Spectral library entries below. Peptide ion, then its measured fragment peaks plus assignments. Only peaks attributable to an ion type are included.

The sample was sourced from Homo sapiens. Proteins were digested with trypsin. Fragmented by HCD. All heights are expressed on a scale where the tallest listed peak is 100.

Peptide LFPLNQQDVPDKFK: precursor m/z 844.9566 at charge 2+
120.081 = 69 F immonium
129.103 = 52 y1-H2O
130.087 = 15 y1-NH3
147.113 = 28 y1
183.149 = 63 internal PL-CO
211.144 = 36 internal PL
233.165 = 63 a2
243.109 = 12 internal NQ
261.160 = 28 b2
294.181 = 32 y2
325.187 = 33 internal PLN
341.183 = 33 internal PDK
358.212 = 11 b3
422.277 = 26 y3
453.246 = 16 internal PLNQ
486.195 = 9 internal NQQD
488.253 = 15 internal PDKF
581.303 = 11 internal PLNQQ
609.810 = 12 y10^2+
634.356 = 91 y5
666.357 = 10 y11^2+
696.332 = 30 internal PLNQQD
706.366 = 25 y12-NH3^2+
714.878 = 100 y12^2+
733.425 = 33 y6
788.413 = 13 y13^2+
848.451 = 16 y7
959.492 = 10 y8-NH3
976.517 = 17 y8
1087.545 = 9 y9-NH3
1218.611 = 38 y10
1428.746 = 37 y12
P(correct): 99%

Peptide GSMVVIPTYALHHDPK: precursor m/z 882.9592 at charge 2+
104.053 = 17 M immonium
110.072 = 10 H immonium
129.102 = 18 y1-H2O
136.075 = 7 Y immonium
147.112 = 6 y1
244.165 = 34 y2
258.090 = 26 b3-H2O
276.102 = 29 b3
347.175 = 17 a4
357.157 = 6 b4-H2O
375.170 = 59 b4
390.150 = 9 internal HHD
446.243 = 15 a5
456.225 = 8 b5-H2O
474.233 = 33 b5
496.248 = 9 y4
589.797 = 9 y10^2+
633.307 = 12 y5
683.349 = 14 internal PTYALH
746.383 = 6 y6
1160.568 = 9 y10-H2O
1178.596 = 100 y10
1291.677 = 23 y11
1390.762 = 12 y12
1521.727 = 7 b14
P(correct): 99%

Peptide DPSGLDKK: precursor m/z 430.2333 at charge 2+
101.108 = 5 K immonium
129.103 = 100 y1-H2O
130.087 = 30 y1-NH3
147.113 = 46 y1
185.093 = 52 a2
195.077 = 9 b2-H2O
213.088 = 23 b2
244.130 = 13 internal DK
257.198 = 5 y2-H2O
258.146 = 6 internal SGL
275.208 = 38 y2
282.108 = 6 b3-H2O
300.120 = 8 b3
315.183 = 5 y6-H2O^2+
324.191 = 6 y6^2+
357.139 = 4 b4
363.711 = 10 y7-H2O^2+
372.227 = 11 y3-H2O
372.717 = 89 y7^2+
373.172 = 6 internal SGLD
390.239 = 7 y3
421.225 = 8 precursor-H2O^2+
470.226 = 14 b5
486.291 = 4 y4-NH3
560.341 = 24 y5
585.255 = 7 b6
629.365 = 6 y6-H2O
630.347 = 7 y6-NH3
647.375 = 52 y6
P(correct): 99%

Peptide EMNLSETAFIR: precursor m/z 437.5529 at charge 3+
120.081 = 30 F immonium
145.098 = 11 internal TA-CO
158.093 = 7 y1-NH3
173.093 = 5 internal TA
175.119 = 49 y1
189.087 = 4 internal SE-CO
191.118 = 8 internal AF-CO
199.072 = 12 internal SE-H2O
200.140 = 21 internal NL-CO
217.082 = 7 internal SE
218.140 = 3 y3^2+
219.113 = 5 internal AF
228.135 = 8 internal NL
233.096 = 5 a2
233.165 = 15 internal FI-CO
243.080 = 19 b2-H2O
246.092 = 6 internal MN
261.091 = 6 b2
261.160 = 3 internal FI
271.177 = 12 y2-NH3
288.204 = 38 y2
295.177 = 3 y5-H2O^2+
320.161 = 3 internal TAF
357.123 = 64 b3-H2O
375.134 = 13 b3
418.246 = 9 y3-NH3
435.272 = 100 y3
470.208 = 6 b4-H2O
488.221 = 4 b4
506.310 = 59 y4
557.242 = 6 b5-H2O
607.357 = 36 y5
718.389 = 21 y6-H2O
736.399 = 7 y6
805.422 = 21 y7-H2O
823.431 = 3 y7
P(correct): 99%

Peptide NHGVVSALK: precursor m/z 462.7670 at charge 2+
110.072 = 81 H immonium
129.103 = 43 y1-H2O
130.087 = 40 y1-NH3
131.082 = 11 internal SA-CO
147.113 = 58 y1
159.077 = 10 internal SA
224.114 = 15 a2
235.083 = 51 b2-NH3
252.109 = 78 b2
260.197 = 17 y2
292.105 = 7 b3-NH3
309.130 = 11 b3
391.172 = 5 b4-NH3
405.745 = 64 y8^2+
408.199 = 13 b4
418.266 = 11 y4
454.253 = 52 precursor-NH3^2+
507.268 = 8 b5
517.336 = 14 y5
616.404 = 8 y6
647.327 = 18 b7-H2O
665.336 = 13 b7
673.425 = 100 y7
778.424 = 9 b8
P(correct): 99%

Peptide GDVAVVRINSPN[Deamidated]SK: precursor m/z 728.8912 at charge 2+
129.102 = 32 y1-H2O
130.086 = 18 y1-NH3
143.118 = 4 internal VA-CO
147.113 = 28 y1
171.113 = 6 internal VA
216.134 = 14 y2-H2O
234.145 = 100 y2
244.130 = 4 a3
272.124 = 21 b3
300.120 = 5 internal SPN[Deamidated]
343.161 = 19 b4
349.172 = 4 y3
428.213 = 6 y4-H2O
442.228 = 7 b5
446.224 = 19 y4
533.255 = 8 y5
593.332 = 5 y11^2+
642.866 = 23 y12^2+
697.397 = 4 b7
720.374 = 21 precursor-NH3^2+
810.486 = 5 b8
916.486 = 5 y8
924.525 = 10 b9
983.561 = 7 a10
998.517 = 4 y9-NH3
1011.557 = 18 b10
1015.549 = 15 y9
1114.621 = 10 y10
1185.653 = 9 y11
1223.627 = 63 b12
P(correct): 99%